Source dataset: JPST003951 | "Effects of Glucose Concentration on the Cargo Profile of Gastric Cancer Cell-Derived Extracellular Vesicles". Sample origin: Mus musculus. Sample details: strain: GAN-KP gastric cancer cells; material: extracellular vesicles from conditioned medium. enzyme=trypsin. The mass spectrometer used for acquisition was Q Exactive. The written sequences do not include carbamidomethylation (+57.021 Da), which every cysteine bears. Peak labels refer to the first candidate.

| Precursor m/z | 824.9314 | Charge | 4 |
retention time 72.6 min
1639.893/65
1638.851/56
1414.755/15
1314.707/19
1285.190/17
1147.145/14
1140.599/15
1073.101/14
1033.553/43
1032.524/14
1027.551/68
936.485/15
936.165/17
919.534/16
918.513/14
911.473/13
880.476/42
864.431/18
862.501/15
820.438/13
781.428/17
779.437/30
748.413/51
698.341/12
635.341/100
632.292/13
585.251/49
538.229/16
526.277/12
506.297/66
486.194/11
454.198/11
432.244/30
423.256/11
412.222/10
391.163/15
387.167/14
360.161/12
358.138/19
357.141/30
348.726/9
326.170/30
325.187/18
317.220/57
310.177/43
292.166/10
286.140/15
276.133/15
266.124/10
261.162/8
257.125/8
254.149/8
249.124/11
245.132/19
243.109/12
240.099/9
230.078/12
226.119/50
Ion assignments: 317.220 y3 | 432.244 y4 | 779.437 y7 | 880.476 y8 | 1027.551 y9 | 1314.707 y12 | 1638.851 y15 | 1073.101 y20²⁺ | 245.132 b2 | 360.161 b3 | 820.438 parent-H2O⁴⁺ | 266.124 int GHA | 286.140 int LDG | 325.187 int PQV | 358.138 int DNQ | 412.222 int PQVS | 486.194 int DNQQ
Best hit: LMDNQQFQFGHALKPQVSSIFTSFLDGLK
ID confidence: fairly high
Modified residues: none
Mass error: +8.0 ppm
Matched intensity: 32%
Bonds covered: 10 of 28
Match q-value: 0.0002
Observed mass: 3295.696 Da
Order taken from the database: L1-M2, N4-F9, G10-K14, P15-V17, S18-I20, S23-L25, G27-K29